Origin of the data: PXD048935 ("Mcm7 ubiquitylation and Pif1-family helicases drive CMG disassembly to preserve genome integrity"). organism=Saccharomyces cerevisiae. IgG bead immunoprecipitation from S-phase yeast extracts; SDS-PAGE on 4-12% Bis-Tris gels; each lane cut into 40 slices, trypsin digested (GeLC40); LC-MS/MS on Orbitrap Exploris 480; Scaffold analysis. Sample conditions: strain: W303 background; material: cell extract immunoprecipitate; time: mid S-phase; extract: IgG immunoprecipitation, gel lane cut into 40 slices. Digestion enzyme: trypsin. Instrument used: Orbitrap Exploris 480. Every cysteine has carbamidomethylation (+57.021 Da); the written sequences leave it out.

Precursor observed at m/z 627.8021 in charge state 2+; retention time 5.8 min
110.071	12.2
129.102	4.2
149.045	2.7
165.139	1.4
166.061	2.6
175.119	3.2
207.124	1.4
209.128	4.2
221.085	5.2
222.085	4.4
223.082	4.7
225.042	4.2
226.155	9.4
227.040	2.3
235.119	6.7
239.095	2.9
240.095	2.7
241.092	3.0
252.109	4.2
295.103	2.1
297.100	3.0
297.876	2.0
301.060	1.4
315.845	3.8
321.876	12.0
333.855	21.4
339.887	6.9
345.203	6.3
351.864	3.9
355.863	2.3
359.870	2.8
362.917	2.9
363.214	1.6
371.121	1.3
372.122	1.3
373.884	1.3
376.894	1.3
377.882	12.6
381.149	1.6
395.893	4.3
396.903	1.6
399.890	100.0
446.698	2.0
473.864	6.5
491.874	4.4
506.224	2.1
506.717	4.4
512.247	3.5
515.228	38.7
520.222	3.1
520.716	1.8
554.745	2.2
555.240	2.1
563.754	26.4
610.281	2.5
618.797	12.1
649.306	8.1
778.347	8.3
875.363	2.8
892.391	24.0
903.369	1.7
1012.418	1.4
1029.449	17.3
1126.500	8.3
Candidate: KPHNEHSYSR
Confidence in the match: near certain
Calculated mass: 1253.5901 Da | Precursor mass error: -0.4 ppm | Protein match: DNA polymerase alpha-binding protein (CTF4, Q01454) | Residues: 448-457 | Species: Saccharomyces cerevisiae | Observed mass: 1253.590 Da
Fragment matches: 110.071 is immonium H; 175.119 is y1; 207.124 is int(PH-CO); 209.128 is b2-NH3; 226.155 is b2; 235.119 is int(PH); 252.109 is int(HN); 345.203 is b3-H2O; 363.214 is b3; 381.149 is int(HNE); 446.698 is y7++; 506.224 is y8-H2O++; 506.717 is y8-NH3++; 512.247 is y4; 515.228 is y8++; 554.745 is y9-H2O++; 555.240 is y9-NH3++; 563.754 is y9++; 618.797 is parent-H2O++; 649.306 is y5; 778.347 is y6; 875.363 is y7-NH3; 892.391 is y7; 1012.418 is y8-NH3; 1029.449 is y8; 1126.500 is y9